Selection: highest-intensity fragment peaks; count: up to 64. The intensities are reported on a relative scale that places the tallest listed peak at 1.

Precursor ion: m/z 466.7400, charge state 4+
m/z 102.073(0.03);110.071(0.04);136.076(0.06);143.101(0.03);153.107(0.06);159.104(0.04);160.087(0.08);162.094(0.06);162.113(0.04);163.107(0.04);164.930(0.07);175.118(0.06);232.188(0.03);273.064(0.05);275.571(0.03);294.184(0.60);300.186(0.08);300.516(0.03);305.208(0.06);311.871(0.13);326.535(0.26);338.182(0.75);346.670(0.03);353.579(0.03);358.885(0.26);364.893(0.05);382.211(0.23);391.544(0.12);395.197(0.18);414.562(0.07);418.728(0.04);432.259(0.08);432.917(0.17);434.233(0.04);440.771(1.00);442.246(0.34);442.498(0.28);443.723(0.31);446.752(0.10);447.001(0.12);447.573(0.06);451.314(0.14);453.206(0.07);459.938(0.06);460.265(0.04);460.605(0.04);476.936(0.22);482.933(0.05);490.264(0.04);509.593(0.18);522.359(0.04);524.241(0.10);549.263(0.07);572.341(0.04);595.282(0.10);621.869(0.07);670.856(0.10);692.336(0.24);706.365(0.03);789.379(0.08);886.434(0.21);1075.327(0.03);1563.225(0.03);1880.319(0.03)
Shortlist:
1. (itraq8)-RRPPS(ph)PPPAADYR	high
Modifications: an iTRAQ 8-plex tag on the N-terminus and phosphorylation on S5
Theoretical neutral mass: 1862.9459 Da
Precursor mass error: -8.1 ppm
Backbone bonds with an ion: 8 of 12
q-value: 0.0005
Source protein: RRM domain-containing protein (PHATRDRAFT_47737, B7G4Q6)
Location: 326-338
Taxon: Phaeodactylum tricornutum
Annotated peaks:
imm(Y): 136.076
y1: 175.118
y2: 338.182
y6++: 346.670
b7+++: 391.544
y7++: 395.197
b5-H3PO4++: 440.771
precursor-H3PO4++++: 442.246
precursor-H3PO4++++ isotope: 442.498
y8++: 443.723
b9+++: 447.573
y3: 453.206
b11+++: 509.593
y4: 524.241
int PPPAAD: 549.263
y5: 595.282
b9-H3PO4++: 621.869
b9++: 670.856
y6: 692.336
b10++: 706.365
y7: 789.379
y8: 886.434

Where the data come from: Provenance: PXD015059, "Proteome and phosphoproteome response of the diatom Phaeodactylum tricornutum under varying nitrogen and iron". Sampled organism(s): Phaeodactylum tricornutum. Sample conditions: material: cells. The sample was digested using trypsin. Instrument used: LTQ Orbitrap Velos.